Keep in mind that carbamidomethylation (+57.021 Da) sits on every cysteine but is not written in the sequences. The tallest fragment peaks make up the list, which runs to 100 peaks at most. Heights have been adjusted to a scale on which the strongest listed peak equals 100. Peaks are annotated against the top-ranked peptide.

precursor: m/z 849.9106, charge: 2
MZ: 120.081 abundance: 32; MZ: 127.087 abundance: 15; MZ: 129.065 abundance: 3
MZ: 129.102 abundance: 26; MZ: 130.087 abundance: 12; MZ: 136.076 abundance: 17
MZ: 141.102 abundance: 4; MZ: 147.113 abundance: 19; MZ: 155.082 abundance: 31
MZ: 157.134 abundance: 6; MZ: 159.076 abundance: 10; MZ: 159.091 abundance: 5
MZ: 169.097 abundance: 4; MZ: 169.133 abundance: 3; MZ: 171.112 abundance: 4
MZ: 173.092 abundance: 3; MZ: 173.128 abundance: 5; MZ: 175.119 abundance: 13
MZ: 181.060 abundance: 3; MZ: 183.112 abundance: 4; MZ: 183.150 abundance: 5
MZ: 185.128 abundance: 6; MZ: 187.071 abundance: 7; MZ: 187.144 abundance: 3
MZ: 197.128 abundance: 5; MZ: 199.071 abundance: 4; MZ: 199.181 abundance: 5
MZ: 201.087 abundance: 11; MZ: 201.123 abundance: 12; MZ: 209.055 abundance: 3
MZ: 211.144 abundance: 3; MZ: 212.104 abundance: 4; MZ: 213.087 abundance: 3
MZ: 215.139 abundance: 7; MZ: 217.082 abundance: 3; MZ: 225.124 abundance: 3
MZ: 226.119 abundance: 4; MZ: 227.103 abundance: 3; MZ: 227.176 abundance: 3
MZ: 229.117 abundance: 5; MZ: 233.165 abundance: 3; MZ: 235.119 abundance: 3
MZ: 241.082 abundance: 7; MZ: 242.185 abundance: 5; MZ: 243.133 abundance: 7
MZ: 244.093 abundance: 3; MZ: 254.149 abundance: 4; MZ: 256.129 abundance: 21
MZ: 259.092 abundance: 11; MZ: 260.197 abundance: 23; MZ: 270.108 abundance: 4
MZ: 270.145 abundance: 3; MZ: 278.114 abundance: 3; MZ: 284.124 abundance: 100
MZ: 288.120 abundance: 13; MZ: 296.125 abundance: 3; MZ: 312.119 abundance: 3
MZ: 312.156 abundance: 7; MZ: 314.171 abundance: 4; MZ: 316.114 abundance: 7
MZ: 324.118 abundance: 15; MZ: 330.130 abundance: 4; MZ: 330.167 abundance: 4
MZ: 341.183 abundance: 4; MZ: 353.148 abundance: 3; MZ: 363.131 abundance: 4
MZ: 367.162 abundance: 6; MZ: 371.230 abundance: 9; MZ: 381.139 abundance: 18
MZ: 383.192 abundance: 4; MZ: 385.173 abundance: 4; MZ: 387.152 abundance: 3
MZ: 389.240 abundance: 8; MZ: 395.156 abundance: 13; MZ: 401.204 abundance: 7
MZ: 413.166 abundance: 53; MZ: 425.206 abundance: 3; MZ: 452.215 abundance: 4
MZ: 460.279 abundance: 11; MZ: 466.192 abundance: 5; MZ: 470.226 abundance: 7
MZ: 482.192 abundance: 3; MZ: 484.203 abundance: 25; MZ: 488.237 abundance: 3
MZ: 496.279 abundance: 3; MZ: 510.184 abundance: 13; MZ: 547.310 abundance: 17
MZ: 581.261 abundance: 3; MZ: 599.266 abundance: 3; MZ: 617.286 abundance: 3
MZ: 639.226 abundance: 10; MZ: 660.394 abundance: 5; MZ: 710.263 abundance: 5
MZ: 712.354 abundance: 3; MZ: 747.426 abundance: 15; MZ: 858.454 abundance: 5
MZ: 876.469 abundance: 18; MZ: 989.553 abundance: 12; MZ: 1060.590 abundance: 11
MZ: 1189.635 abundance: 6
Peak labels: {"y1": 147.113, "y2": 260.197, "y3": 389.240, "y4": 460.279, "y5": 547.310, "y6": 660.394, "y7": 747.426, "y8": 876.469, "y9": 989.553, "y10": 1060.590, "y11": 1189.635, "b3": 324.118, "b4": 381.139, "b5": 510.184, "b6": 639.226, "b7": 710.263, "y1-H2O": 129.102, "y1-NH3": 130.087, "y2-H2O": 242.185, "y3-H2O": 371.230, "y8-H2O": 858.454, "b2-H2O": 209.055, "b4-H2O": 363.131, "a2": 199.071, "a3": 296.125, "a4": 353.148, "a5": 482.192, "int DPG": 270.108, "int PGE": 284.124, "int SAE": 288.120, "int EEA-H2O": 312.119, "int IES-H2O": 312.156, "int EAI": 314.171, "int GEE": 316.114, "int EEA": 330.130, "int IES": 330.167, "int GEEA": 387.152, "int AIES": 401.204, "int PGEE": 413.166, "int PGEEA": 484.203}
Best candidate: [Gln->pyro-Glu]-QDPGEEAIESLSAELK
Est. probability: 0.99
Next best: none
Molecular formula: C72H115N17O30
Bond coverage: 13 of 15
Residues the ladder does not order: Q1-P3

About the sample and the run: Proteins were cut into peptides with trypsin. For these spectra the fragmentation method was HCD.